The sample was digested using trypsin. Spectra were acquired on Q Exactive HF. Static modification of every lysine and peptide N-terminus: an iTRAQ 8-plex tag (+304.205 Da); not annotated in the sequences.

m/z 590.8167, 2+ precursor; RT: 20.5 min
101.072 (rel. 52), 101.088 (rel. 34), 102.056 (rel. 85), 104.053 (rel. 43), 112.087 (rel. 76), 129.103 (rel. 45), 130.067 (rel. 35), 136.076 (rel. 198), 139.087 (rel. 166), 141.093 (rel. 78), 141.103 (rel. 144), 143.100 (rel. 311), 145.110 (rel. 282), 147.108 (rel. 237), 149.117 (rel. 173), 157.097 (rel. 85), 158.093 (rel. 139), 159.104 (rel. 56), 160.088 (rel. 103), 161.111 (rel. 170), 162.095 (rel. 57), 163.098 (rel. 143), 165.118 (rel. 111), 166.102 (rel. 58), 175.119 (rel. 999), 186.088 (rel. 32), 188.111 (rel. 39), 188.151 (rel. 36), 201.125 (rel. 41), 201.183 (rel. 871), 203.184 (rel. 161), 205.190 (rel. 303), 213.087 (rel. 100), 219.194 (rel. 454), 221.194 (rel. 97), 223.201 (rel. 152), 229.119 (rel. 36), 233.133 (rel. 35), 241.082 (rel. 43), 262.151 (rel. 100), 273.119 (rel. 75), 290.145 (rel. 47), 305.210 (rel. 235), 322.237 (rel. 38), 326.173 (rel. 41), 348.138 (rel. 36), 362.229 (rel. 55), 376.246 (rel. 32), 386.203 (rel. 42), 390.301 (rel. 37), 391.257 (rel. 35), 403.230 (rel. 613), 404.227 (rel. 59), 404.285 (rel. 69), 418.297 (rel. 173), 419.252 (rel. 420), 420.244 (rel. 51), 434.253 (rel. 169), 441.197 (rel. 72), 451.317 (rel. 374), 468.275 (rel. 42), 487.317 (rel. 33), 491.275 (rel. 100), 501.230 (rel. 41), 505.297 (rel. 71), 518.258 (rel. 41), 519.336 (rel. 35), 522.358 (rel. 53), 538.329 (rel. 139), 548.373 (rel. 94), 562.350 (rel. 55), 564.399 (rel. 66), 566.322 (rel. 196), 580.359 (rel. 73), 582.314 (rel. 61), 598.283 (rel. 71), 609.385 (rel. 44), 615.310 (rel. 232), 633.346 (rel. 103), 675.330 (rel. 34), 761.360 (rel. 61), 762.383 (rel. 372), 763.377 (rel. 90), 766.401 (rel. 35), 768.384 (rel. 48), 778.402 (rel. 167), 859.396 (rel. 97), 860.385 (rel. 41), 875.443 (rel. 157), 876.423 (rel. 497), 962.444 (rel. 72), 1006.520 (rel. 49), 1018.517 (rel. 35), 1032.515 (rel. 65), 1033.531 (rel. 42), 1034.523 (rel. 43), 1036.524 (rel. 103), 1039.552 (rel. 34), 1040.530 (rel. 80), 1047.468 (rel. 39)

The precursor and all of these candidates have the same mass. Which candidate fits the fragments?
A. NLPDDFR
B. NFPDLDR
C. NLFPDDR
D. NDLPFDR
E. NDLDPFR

Option B, NFPDLDR. The b and y ions that match come to 4 for A, 10 for B, 5 for C, 5 for D and 4 for E.

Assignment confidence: 99%
Peak identities: y1 = 175.119, y2 = 290.145, y3 = 403.230, y4 = 518.258, y5 = 615.310, y6 = 762.383, b1 = 419.252, b2 = 566.322, b4 = 778.402, b6 = 1006.520, y1-NH3 = 158.093, y2-NH3 = 273.119, y3-NH3 = 386.203, y4-NH3 = 501.230, y5-NH3 = 598.283, a1 = 391.257, a2 = 538.329, p-NH3++ = 582.314, int PDL = 326.173, int PDLD = 441.197, immonium R-NH3 = 112.087, cleaved tag = 305.210